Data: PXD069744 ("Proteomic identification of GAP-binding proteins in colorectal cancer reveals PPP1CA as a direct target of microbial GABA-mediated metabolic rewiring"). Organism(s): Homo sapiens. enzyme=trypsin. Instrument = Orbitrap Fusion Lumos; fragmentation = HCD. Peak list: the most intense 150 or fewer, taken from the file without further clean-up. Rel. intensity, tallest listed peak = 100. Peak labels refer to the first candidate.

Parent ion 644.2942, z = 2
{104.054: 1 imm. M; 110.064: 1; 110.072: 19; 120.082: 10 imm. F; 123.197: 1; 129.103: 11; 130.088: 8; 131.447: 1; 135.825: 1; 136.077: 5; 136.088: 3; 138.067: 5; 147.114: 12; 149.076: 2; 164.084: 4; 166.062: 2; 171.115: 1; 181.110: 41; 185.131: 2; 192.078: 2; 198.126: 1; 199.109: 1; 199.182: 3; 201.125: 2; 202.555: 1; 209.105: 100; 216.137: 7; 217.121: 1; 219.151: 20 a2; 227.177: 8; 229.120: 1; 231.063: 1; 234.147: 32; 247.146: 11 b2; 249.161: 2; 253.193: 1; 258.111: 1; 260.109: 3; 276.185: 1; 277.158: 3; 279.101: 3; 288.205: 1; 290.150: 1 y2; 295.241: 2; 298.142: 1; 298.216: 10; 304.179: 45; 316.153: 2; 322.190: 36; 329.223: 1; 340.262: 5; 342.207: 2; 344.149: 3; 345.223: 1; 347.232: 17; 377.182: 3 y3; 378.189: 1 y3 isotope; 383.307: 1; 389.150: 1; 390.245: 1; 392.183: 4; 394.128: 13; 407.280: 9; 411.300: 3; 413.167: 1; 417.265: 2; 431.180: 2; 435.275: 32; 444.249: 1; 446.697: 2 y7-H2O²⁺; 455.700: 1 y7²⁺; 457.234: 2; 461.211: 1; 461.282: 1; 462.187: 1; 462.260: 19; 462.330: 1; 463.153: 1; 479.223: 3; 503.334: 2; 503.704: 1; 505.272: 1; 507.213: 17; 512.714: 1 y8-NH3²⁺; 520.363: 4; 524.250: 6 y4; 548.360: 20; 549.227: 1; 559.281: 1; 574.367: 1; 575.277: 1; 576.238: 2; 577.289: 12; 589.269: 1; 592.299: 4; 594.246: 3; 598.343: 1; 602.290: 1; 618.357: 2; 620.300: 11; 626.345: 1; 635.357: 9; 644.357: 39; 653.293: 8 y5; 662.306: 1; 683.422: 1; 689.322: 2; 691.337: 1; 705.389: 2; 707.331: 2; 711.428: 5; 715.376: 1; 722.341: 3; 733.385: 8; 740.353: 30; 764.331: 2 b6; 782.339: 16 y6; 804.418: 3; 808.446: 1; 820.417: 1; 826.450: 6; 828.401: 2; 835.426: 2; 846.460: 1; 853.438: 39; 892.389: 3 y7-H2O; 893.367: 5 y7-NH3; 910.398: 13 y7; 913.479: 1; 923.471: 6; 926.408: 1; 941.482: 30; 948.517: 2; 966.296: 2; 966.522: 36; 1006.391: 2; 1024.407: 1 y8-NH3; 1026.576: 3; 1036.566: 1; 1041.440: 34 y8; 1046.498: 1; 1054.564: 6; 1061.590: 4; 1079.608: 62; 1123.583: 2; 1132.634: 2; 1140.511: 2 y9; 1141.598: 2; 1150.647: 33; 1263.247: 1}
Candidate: FVMQEEFSRD [high]
Molecular formula: C56H82N14O19S
Cleavages seen: 8 of 9
Neutral mass: 1286.574 Da